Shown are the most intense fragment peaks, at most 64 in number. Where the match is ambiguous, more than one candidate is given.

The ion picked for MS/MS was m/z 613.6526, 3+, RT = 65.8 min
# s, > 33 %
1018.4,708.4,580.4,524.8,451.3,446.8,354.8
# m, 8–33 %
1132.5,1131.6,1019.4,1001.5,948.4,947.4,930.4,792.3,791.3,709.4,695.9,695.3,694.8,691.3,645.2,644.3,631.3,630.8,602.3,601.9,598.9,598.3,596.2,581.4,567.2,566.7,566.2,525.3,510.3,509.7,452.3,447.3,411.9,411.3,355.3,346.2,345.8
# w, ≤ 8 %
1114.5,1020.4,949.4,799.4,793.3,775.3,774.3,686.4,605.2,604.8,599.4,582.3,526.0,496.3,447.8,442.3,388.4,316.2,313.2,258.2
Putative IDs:
- IEDGNDFGVAIQEK[+304.2071] (almost certain)
Precursor mass error: -1.2 ppm
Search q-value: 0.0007
Source protein: Proteasome activator complex subunit 2 (PSME2, Q9UL46)
Location: 132-145
Organism: Homo sapiens
Residues whose order the peaks leave open: I1-E2, D3-D6
What each peak is: y3 2+ = 354.8, y4 2+ = 411.3, y5 2+ = 446.8, y1 = 451.3, y1 iso1 = 452.3, y6 2+ = 496.3, b10 2+ = 509.7, y7 2+ = 524.8, b11 2+ = 566.2, y2 = 580.4, y2 iso1 = 581.4, y8 2+ = 598.3, b12 2+ = 630.8, b6 = 644.3, b13 2+ = 695.3, y3 = 708.4, y3 iso1 = 709.4, b7-NH3 = 774.3, b7 = 791.3, b7 iso1 = 792.3, y12 2+ = 799.4, b9-NH3 = 930.4, b9 = 947.4, b9 iso1 = 948.4, b10-NH3 = 1001.5, b10 = 1018.4, b10 iso1 = 1019.4, b11-NH3 = 1114.5, b11 = 1131.6

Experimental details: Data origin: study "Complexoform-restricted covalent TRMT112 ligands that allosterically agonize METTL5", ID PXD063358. Organism of origin: Homo sapiens. The sample was digested using trypsin. Tandem mass spectra were obtained by CID. Expect fragment mass errors of up to 0.5 m/z.